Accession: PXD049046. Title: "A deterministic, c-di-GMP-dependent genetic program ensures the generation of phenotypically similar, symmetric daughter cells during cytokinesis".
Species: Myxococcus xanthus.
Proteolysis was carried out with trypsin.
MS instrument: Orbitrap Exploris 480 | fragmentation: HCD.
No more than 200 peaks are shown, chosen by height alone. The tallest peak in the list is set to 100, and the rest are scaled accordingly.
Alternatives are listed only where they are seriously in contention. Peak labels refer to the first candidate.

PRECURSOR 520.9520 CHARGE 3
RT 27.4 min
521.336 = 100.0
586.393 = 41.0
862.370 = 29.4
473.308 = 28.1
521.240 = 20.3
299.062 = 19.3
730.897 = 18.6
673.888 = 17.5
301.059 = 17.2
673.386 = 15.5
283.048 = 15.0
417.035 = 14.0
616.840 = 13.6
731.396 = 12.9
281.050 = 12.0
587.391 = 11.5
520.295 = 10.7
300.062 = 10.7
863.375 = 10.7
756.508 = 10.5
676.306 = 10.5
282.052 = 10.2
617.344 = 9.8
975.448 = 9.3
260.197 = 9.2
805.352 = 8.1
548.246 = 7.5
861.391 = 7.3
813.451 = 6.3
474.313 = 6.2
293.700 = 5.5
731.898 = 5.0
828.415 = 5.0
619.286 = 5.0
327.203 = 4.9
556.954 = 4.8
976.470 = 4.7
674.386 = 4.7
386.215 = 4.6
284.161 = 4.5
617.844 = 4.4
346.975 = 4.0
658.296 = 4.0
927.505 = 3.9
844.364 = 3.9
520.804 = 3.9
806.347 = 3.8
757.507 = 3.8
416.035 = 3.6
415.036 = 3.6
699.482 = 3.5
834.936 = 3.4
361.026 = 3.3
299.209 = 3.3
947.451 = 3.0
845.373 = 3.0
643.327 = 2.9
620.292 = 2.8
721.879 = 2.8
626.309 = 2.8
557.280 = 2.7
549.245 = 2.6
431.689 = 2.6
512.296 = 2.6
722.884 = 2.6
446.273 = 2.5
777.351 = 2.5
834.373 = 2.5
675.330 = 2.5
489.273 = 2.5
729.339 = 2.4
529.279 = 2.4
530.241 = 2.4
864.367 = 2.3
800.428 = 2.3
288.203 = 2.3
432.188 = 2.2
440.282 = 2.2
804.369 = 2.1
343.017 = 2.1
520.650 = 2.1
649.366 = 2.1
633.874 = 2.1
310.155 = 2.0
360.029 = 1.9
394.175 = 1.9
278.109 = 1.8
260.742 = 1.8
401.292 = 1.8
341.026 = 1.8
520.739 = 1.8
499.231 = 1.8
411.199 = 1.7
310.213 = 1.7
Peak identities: 260.197 = y2 +LK, 473.308 = y5 +GGV, 586.393 = y6 +I, 293.700 = y6^2, 699.482 = y7 +I, 756.508 = y8 +G, 548.246 = b4, 619.286 = b5 +A, 676.306 = b6 +G, 805.352 = b7 +E, 862.370 = b8 +G, 431.689 = b8^2, 975.448 = b9 +I, 530.241 = b4-18, 658.296 = b6-18, 394.175 = b7-18^2, 844.364 = b8-18, 777.351 = a7, 834.373 = a8, 327.203 = internal IGGV, 432.188 = b8^2 isotope, 474.313 = y5 isotope, 549.245 = b4 isotope, 587.391 = y6 isotope, 620.292 = b5 isotope, 757.507 = y8 isotope, 845.373 = b8-18 isotope, 863.375 = b8 isotope
What it could be:
1. ERFN[+0.9840]AGEGIIGGVLK (0.95)
Calculated mass: 1559.8308 Da; Mass error: +2.2 ppm; Bond coverage: 8 of 14; Measured neutral mass: 1559.834 Da